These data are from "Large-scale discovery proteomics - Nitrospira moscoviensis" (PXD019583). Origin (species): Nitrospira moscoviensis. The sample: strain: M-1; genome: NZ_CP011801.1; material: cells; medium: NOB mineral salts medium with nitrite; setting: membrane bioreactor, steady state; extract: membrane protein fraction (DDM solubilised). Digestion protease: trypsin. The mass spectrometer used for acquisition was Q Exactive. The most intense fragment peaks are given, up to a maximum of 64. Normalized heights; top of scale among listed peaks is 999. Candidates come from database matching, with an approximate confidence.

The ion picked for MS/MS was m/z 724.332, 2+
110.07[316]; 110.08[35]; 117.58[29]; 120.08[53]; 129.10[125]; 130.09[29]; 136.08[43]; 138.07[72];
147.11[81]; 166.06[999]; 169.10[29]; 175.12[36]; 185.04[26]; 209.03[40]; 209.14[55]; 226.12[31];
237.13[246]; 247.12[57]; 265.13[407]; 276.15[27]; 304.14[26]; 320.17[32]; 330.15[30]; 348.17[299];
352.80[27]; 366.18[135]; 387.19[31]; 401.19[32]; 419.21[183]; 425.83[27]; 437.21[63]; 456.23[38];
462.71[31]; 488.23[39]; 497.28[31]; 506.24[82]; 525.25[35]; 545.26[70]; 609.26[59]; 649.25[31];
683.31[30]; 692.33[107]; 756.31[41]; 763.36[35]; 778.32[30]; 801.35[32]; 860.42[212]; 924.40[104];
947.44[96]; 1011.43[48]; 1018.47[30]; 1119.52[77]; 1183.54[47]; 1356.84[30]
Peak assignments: 110.07 imm(H); 120.08 imm(F); 129.10 y1-H2O; 130.09 y1-NH3; 138.07 a1; 147.11 y1; 166.06 b1; 169.10 PA internal; 237.13 a2; 247.12 b2-H2O; 265.13 b2; 276.15 y2; 348.17 b3-H2O; 366.18 b3; 387.19 y3-H2O; 419.21 b4-H2O; 437.21 b4; 462.71 y8^2; 488.23 y4-CH4SO; 506.24 y9^2; 545.26 y5-CH4SO; 609.26 y5; 692.33 b7; 756.31 y6; 763.36 y7-CH4SO; 860.42 y8-CH4SO; 924.40 y8; 947.44 y9-CH4SO; 1011.43 y9; 1183.54 y11
Plausible peptides:
1. (fo)-HVTASPAFGM(ox)EEK (highly likely)
Modified residues: formylation on the N-terminus and oxidation on M10
Calculated mass: 1446.6449 Da
Explained intensity: 83%
Protein match: ATP synthase subunit delta (atpH, A0A0K2G789)
Stretches of unproven order: P6-A7, G9-E11